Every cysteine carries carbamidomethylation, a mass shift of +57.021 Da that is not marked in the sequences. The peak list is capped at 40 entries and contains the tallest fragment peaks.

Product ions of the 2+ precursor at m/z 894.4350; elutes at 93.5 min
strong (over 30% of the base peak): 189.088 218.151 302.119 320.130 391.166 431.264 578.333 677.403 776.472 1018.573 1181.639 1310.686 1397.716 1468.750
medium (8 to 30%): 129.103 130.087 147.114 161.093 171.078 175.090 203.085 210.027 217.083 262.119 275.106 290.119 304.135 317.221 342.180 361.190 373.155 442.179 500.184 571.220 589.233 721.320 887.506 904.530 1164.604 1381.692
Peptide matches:
  STMASEYNQVVFNVAK 99%
Mods: none
Molecular formula: C78H122N20O26S
Calculated mass: 1786.8560 Da
Intensity explained: 94%
Bond coverage: 14 of 15
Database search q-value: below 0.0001
Observed mass: 1786.855 Da
Residues the ladder does not order: S1-T2
What each peak is: [(129.10, "y1-H2O"), (130.09, "y1-NH3"), (147.11, "y1"), (161.09, "a2"), (171.08, "b2-H2O"), (175.09, "int MA-CO"), (189.09, "b2"), (203.09, "int MA"), (217.08, "int SE"), (218.15, "y2"), (262.12, "int FN"), (290.12, "int MAS"), (302.12, "b3-H2O"), (304.14, "int TMA"), (317.22, "y3"), (320.13, "b3"), (342.18, "int NQV"), (361.19, "int VFN"), (373.16, "b4-H2O"), (391.17, "b4"), (431.26, "y4"), (578.33, "y5"), (589.23, "b6-H2O"), (677.40, "y6"), (776.47, "y7"), (887.51, "y8-NH3"), (904.53, "y8"), (1018.57, "y9"), (1164.60, "y10-NH3"), (1181.64, "y10"), (1310.69, "y11"), (1397.72, "y12"), (1468.75, "y13")]

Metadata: The protein sample was treated with trypsin for digestion. The instrument used was Q Exactive.